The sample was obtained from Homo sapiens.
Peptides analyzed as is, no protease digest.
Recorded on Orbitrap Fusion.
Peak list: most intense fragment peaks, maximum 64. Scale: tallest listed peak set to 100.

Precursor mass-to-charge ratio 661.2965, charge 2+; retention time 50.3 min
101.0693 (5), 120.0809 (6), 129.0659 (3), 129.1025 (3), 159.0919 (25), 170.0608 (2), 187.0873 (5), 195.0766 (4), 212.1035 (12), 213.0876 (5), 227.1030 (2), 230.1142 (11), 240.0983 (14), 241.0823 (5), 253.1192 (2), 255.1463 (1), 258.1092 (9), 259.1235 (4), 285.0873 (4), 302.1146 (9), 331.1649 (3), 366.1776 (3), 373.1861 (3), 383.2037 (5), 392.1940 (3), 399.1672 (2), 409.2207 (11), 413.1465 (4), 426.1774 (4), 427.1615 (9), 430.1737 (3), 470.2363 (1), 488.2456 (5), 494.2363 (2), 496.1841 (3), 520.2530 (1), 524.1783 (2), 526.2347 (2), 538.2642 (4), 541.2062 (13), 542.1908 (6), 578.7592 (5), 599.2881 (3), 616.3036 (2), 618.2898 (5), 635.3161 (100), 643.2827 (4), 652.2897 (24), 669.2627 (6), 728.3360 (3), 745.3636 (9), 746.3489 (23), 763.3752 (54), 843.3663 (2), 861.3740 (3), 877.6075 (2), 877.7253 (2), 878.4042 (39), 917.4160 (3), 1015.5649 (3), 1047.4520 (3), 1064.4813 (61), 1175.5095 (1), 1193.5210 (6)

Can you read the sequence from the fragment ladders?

For the precursor at m/z 661.2965 in charge state 2+, the neutral mass is 1320.578 Da.

y-ion ladder, read starting at the C-terminus, from H2O plus a proton (19.018):
y2 253.1192: +234.1014 = a gap that may be A + Y, or F + S, or H + P (this step gives no order)
y3 409.2207: +156.1015 = R
y4 538.2642: +129.0435 = E
y5 635.3161: +97.0519 = P
y6 763.3752: +128.0591 = Q
y7 878.4042: +115.0290 = D
y8 1064.4813: +186.0771 = W
y9 1193.5210: +129.0397 = E
From the last y ion up to MH+: 128.06 = Q

Result: QEWDQPER[gap 234.1014], incomplete where a mass is shown.

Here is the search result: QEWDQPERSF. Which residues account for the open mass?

SF accounts for the 234.1014 gap (calc. 234.100).
Total: 1320.573 Da calculated, 1320.578 Da from the precursor.

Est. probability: 99%
Matched peaks: [(101.0693, "a1"), (120.0809, "F immonium"), (159.0919, "W immonium"), (227.1030, "int(PE)"), (230.1142, "a2"), (240.0983, "b2-H2O"), (241.0823, "b2-NH3"), (253.1192, "y2"), (258.1092, "b2"), (302.1146, "int(WD)"), (373.1861, "y6-H2O^2"), (383.2037, "int(PER)"), (392.1940, "y3-NH3"), (409.2207, "y3"), (426.1774, "b3-H2O"), (427.1615, "b3-NH3"), (430.1737, "int(WDQ)"), (470.2363, "int(PERS)"), (520.2530, "y4-H2O"), (526.2347, "b8-H2O^2"), (538.2642, "y4"), (541.2062, "b4-H2O"), (542.1908, "b4-NH3"), (578.7592, "b9^2"), (618.2898, "y5-NH3"), (635.3161, "y5"), (652.2897, "prec-H2O^2"), (669.2627, "b5-H2O"), (745.3636, "y6-H2O"), (746.3489, "y6-NH3"), (763.3752, "y6"), (861.3740, "y7-NH3"), (878.4042, "y7"), (1047.4520, "y8-NH3"), (1064.4813, "y8"), (1175.5095, "y9-H2O"), (1193.5210, "y9")]